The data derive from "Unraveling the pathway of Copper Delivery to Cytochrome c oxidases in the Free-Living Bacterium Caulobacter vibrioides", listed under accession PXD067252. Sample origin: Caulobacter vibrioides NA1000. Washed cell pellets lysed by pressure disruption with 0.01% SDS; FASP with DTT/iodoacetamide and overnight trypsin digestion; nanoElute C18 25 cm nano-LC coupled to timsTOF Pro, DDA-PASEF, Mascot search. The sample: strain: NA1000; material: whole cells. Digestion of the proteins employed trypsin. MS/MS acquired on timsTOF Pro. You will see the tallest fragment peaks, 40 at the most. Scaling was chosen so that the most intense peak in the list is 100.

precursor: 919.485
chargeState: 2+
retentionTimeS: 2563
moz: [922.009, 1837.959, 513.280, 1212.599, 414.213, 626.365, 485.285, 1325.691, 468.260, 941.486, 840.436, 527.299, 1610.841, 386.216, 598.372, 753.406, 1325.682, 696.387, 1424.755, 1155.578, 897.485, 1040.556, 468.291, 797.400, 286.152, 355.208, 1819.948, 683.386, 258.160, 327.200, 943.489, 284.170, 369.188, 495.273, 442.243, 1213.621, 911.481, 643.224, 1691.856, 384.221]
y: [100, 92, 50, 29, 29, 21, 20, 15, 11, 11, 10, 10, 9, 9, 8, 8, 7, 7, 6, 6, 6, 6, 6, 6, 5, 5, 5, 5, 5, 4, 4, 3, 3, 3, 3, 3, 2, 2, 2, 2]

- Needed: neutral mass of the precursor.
  Taking the proton mass 1.00728 off the m/z and then multiplying by 2 gives 1836.955 Da.

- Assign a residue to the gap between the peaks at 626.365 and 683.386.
  It works out to 57.021, which fits glycine (G) (residue mass 57.021).

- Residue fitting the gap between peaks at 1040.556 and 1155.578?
  Spacing 115.022 -> aspartate (D), residue mass 115.027.

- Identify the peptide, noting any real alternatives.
  * AGVWVIGDVTSGPMLAHK (secure, 99%)

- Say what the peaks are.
  284.170,y2 +HK
355.208,y3 +A
468.291,y4 +L
696.387,y6 +PM
753.406,y7 +G
840.436,y8 +S
941.486,y9 +T
1040.556,y10 +V
1155.578,y11 +D
1212.599,y12 +G
1325.691,y13 +I
1424.755,y14 +V
1610.841,y15 +W
414.213,b4
513.280,b5 +V
626.365,b6 +I
683.386,b7 +G
897.485,b9 +DV
1691.856,b17
797.400,y15-NH3++
495.273,b5-H2O
386.216,a4
485.285,a5
598.372,a6
1837.959,precursor
258.160,int VW-CO
286.152,int VW
442.243,int GVWV

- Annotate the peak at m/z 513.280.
  What appears at m/z 513.280 is b5, namely the first 5 residues (AGVWV), charge 1+.

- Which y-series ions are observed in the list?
  y2, y3, y4, y6, y7, y8, y9, y10, y11, y12, y13, y14 and y15.